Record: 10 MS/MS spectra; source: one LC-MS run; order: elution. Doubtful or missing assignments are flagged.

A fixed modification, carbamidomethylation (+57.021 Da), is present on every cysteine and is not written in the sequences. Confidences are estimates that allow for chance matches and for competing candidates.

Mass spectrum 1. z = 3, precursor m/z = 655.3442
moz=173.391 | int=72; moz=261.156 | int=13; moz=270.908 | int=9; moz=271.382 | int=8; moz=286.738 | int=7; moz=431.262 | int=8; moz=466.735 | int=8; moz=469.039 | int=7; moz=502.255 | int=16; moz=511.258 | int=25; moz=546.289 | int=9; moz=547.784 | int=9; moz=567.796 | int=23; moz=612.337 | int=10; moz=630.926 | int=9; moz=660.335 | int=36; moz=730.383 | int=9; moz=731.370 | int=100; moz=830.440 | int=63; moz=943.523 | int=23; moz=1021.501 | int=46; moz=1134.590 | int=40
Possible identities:
#1 VFM[+15.9949]KPETTALVANN[+0.9840]AVNK (confidence 0.75)
#2 VFM[+15.9949]KPETTALVAN[+0.9840]NAVNK (confidence 0.10)
Positional isomers that this scan does not fully resolve.
Protein: Cyclic pyranopterin monophosphate synthase (moaC, A0A0D8FXC7) | Position in protein: 36-53 | Taxon: Ferrimicrobium acidiphilum | Neutral mass: 1963.011 Da
Peak labels under the best match:
- 261.156: y2
- 431.262: y4
- 546.289: y5
- 660.335: y6
- 731.370: y7
- 830.440: y8
- 943.523: y9
- 1021.501: b9
- 511.258: b9^2
- 1134.590: b10
- 567.796: b10^2
- 466.735: b8-H2O^2
- 502.255: b9-H2O^2

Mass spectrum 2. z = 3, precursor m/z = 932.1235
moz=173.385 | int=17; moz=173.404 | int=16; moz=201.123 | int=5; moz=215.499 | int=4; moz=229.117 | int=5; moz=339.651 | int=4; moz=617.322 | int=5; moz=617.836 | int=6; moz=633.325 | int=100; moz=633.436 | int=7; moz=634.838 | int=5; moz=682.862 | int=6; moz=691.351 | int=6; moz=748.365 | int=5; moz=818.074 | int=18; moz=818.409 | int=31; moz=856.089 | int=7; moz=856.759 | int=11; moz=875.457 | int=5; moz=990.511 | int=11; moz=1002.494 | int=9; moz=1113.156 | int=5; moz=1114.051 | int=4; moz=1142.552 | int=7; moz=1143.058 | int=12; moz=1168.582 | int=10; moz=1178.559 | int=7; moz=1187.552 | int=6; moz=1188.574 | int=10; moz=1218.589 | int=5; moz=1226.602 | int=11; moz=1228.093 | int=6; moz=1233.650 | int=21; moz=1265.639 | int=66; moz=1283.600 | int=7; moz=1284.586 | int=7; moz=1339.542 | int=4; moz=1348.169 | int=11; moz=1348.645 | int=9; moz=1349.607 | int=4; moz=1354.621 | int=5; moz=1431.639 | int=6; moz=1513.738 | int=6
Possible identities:
#1 VENPAGTNGQSEVFVPPSGHVAGVW[+31.9898]AR (confidence 0.35)
Neutral mass: 2793.349 Da
Peak labels:
- 691.351: y6
- 1168.582: y11
- 1265.639: y12
- 633.325: y12^2
- 682.862: y13^2
- 1114.051: y21^2
- 1142.552: y22^2
- 1226.602: y24^2
- 818.074: y24^3
- 856.089: y25^3
- 1348.169: y26^2
- 229.117: b2
- 1283.600: b13
- 201.123: a2
- 818.409: y24^3 13C
- 1143.058: y22^2 13C

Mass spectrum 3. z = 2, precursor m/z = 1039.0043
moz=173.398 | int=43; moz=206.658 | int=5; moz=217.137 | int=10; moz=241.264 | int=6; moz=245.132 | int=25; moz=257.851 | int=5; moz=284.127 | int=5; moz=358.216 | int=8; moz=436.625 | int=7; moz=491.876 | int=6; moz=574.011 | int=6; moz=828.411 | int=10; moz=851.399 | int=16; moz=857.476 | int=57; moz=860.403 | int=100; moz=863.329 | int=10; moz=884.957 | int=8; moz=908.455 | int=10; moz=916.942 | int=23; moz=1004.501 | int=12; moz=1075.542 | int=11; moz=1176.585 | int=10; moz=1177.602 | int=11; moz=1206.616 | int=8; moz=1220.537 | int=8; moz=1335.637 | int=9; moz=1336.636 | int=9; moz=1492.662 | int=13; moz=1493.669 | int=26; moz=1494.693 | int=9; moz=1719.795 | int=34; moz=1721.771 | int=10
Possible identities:
#1 IMLPEGTEMAM[+15.9949]PGDNITIK (confidence 0.90)
PTMs: oxidation on M11 | Mass error: -0.0 ppm | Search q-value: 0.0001 | Protein: Elongation factor Tu (tuf, A0A0D8FWX0) | Position in protein: 343-361 | Taxon: Ferrimicrobium acidiphilum | Neutral mass: 2075.994 Da | Peptide ends: one end was not made by the enzyme
Peak labels:
- 857.476: y8
- 1004.501: y9
- 1075.542: y10
- 1335.637: y12
- 1719.795: y16
- 860.403: y16^2
- 916.942: y17^2
- 245.132: b2
- 358.216: b3
- 1220.537: b11
- 851.399: y16-H2O^2
- 217.137: a2
- 1336.636: y12 13C

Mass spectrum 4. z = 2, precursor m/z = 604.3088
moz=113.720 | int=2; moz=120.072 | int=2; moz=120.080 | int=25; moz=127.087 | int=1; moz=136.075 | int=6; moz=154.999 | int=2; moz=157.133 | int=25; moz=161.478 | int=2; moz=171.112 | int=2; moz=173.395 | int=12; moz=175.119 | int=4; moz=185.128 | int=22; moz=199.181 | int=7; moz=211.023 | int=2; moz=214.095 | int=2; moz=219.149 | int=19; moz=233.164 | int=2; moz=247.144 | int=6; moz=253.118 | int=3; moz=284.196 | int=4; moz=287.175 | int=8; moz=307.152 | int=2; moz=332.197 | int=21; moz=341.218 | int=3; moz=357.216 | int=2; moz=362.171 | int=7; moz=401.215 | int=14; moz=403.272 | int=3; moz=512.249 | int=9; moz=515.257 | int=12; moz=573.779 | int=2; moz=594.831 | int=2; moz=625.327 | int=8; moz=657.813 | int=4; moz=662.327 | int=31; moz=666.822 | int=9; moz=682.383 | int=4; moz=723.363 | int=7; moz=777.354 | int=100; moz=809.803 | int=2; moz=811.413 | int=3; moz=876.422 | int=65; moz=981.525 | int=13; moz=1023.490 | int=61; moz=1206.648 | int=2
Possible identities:
#1 ALFVDFNPQ[+0.9840]R (confidence 0.95)
PTMs: deamidation on Q9 | Mass error: -0.2 ppm | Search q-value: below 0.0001 | Protein: SCP-2 sterol transfer family protein (FEAC_06180, A0A0D8FW49) | Position in protein: 94-103 | Taxon: Ferrimicrobium acidiphilum | Neutral mass: 1206.603 Da
Peak labels:
- 175.119: y1
- 401.215: y3
- 515.257: y4
- 662.327: y5
- 777.354: y6
- 876.422: y7
- 1023.490: y8
- 512.249: y8^2
- 185.128: b2
- 332.197: b3
- 157.133: a2
- 219.149: internal-FV-CO
- 247.144: internal-FV
- 362.171: internal-FVD
- 120.080: imm F

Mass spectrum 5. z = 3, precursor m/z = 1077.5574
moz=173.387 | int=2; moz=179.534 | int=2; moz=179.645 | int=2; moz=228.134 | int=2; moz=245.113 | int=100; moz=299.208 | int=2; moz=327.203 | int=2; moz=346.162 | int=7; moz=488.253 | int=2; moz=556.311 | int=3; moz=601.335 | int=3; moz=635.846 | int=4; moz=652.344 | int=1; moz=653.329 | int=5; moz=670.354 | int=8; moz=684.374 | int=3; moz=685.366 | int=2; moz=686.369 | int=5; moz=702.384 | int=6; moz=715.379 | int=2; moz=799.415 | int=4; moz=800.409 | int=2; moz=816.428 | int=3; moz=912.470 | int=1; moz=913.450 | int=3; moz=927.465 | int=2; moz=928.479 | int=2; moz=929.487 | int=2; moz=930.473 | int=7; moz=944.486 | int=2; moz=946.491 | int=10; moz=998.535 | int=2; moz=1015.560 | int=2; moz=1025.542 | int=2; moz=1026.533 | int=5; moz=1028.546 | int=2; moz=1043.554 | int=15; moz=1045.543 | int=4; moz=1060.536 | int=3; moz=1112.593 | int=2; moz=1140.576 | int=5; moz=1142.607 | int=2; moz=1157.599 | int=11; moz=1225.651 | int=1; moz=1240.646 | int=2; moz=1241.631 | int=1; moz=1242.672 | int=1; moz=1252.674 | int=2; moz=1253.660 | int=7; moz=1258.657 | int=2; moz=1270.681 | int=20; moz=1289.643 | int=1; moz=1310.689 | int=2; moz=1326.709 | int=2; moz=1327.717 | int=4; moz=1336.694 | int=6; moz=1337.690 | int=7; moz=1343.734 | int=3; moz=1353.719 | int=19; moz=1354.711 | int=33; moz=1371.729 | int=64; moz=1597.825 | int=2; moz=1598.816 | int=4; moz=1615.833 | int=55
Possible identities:
#1 M[+15.9949]GLRASPTGDLVFESVRVPGTALVGEVGDGVK via the M+1 peak (confidence 0.45)
#2 MGLRASPTGDLVFESVRVP[+15.9949]GTALVGEVGDGVK via the M+1 peak (confidence 0.10)
Positional isomers that this scan does not fully resolve.
Neutral mass: 3229.650 Da (M+1 peak)
Peak labels under the best match:
- 1043.554: y11
- 601.335: y13^2
- 556.311: y6-H2O
- 1026.533: y11-NH3
- 1242.672: y25-NH3^2

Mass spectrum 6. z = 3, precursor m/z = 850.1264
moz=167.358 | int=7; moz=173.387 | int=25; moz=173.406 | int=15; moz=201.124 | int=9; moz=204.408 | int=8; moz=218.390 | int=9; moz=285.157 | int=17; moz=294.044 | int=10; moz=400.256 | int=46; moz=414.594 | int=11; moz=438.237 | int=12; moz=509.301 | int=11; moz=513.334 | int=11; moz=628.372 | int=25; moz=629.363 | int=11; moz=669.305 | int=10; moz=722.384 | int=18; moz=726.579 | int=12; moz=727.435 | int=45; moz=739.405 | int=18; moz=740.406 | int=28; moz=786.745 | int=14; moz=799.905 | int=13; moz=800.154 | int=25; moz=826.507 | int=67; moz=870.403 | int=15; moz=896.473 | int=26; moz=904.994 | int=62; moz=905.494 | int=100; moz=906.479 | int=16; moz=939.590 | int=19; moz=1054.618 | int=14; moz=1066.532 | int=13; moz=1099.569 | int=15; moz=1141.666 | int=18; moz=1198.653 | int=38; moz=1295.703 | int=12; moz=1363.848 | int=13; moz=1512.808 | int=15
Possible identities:
#1 VNALGVGQPSIGQ[+0.9840]QGSDIVVDLPGVK (confidence 0.35)
#2 VNALGVGQ[+0.9840]PSIGQQGSDIVVDLPGVK (confidence 0.30)
#3 VNALGVGQPSIGQQ[+0.9840]GSDIVVDLPGVK (confidence 0.20)
#4 VN[+0.9840]ALGVGQPSIGQQGSDIVVDLPGVK (confidence 0.05)
Protein: Protein translocase subunit SecD (secD, A0A0D8FXC6) | Position in protein: 67-92 | Taxon: Ferrimicrobium acidiphilum | Neutral mass: 2547.357 Da
Peak labels under the best match:
- 400.256: y4
- 513.334: y5
- 628.372: y6
- 727.435: y7
- 826.507: y8
- 939.590: y9
- 1054.618: y10
- 1141.666: y11
- 1198.653: y12
- 1512.808: y15
- 905.494: y18^2
- 285.157: b3
- 739.405: b8
- 896.473: y18-H2O^2
- 438.237: b5-NH3
- 722.384: b8-NH3
- 906.479: b10-NH3
- 201.124: internal-SI

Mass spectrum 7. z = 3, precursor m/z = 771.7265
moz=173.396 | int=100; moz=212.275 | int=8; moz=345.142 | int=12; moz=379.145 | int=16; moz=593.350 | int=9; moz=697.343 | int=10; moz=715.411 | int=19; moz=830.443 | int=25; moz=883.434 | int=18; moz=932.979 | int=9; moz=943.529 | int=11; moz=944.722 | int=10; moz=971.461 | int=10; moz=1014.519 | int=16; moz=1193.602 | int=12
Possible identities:
#1 LVTTAMSESSISYLDGEAGILR (confidence 0.60)
Neutral mass: 2312.158 Da
Peak labels:
- 715.411: y7
- 830.443: y8
- 943.529: y9
- 1193.602: y11

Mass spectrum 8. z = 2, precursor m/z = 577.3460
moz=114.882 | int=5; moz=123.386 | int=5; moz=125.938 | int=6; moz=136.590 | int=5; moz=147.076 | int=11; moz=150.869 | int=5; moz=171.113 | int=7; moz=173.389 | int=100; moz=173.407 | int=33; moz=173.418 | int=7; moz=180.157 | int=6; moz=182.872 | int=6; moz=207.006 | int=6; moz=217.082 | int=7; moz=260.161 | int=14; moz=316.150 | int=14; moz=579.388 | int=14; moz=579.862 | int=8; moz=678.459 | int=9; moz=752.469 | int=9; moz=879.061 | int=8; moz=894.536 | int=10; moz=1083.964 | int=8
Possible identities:
#1 LAAPLIVSELGA (confidence 0.85)
PTMs: none | Mass error: +1.8 ppm | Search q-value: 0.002 | Protein: Heme-binding protein A (hbpA, A0A0D8FTQ9) | Position in protein: 375-386 | Taxon: Ferrimicrobium acidiphilum | Neutral mass: 1152.677 Da | Peptide ends: one end was not made by the enzyme
Peak labels:
- 147.076: y2
- 260.161: y3
- 579.388: b6
- 678.459: b7
- 894.536: b9

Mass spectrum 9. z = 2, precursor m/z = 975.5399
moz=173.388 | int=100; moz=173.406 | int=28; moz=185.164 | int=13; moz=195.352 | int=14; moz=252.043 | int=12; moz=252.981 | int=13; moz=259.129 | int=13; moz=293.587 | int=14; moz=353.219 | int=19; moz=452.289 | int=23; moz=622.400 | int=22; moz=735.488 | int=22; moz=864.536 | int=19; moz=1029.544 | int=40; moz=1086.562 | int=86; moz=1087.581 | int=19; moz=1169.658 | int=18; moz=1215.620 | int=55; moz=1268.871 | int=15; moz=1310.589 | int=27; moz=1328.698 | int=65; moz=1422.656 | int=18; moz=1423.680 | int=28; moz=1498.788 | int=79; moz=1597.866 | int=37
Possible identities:
#1 GPVVVGIIEGPAQ[+0.9840]VVEMVR (confidence 0.75)
Neutral mass: 1949.065 Da
Peak labels:
- 1029.544: y9
- 1086.562: y10
- 1215.620: y11
- 1328.698: y12
- 1498.788: y14
- 1597.866: y15
- 353.219: b4
- 452.289: b5
- 622.400: b7
- 735.488: b8

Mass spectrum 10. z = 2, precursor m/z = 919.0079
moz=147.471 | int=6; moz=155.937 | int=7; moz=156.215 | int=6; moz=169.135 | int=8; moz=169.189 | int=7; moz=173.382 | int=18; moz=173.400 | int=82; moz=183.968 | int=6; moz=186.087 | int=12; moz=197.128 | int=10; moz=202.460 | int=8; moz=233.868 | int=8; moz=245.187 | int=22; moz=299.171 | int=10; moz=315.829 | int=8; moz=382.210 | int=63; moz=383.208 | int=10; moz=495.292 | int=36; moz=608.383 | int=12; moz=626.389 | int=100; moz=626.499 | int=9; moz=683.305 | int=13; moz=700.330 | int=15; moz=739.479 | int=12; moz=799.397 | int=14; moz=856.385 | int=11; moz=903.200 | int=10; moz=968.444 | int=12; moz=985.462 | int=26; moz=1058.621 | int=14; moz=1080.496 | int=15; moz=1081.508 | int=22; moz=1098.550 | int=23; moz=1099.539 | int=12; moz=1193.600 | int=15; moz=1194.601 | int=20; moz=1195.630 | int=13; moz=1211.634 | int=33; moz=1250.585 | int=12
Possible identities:
#1 INSEGAQVGELLPVGQIL (confidence 0.90)
PTMs: none | Mass error: +1.1 ppm | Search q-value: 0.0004 | Protein: Leucine-specific-binding protein (livK, A0A0D8FQH3) | Position in protein: 378-395 | Taxon: Ferrimicrobium acidiphilum | Neutral mass: 1836.001 Da | Peptide ends: one end was not made by the enzyme
Peak labels:
- 245.187: y2
- 626.389: y6
- 739.479: y7
- 700.330: b7
- 799.397: b8
- 985.462: b10
- 1098.550: b11
- 1211.634: b12
- 683.305: b7-NH3
- 968.444: b10-NH3
- 1194.601: b12-NH3
- 169.135: internal-PV-CO
- 186.087: internal-GQ
- 197.128: internal-PV
- 299.171: internal-AQV
- 382.210: internal-PVGQ
- 495.292: internal-PVGQI

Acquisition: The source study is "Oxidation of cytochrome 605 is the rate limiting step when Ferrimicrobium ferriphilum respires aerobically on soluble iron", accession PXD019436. The biological material was derived from Ferrimicrobium acidiphilum DSM 19497. The study asks which respiratory proteins let the acidophilic actinobacterium Ferrimicrobium acidiphilum oxidise extracellular ferrous iron, combining in situ absorbance kinetics on intact cells with genomic and proteomic analysis. For the proteome, a single cell pellet was digested and fractionated offline into 12 fractions, each analysed by LC-MS/MS. Experimental condition: run type: fraction series; strain: DSM 19497; material: cells; fraction: basic reverse phase fraction 11. The peptides result from digestion with trypsin. For these measurements the instrument was Orbitrap Fusion and fragmentation was done by HCD.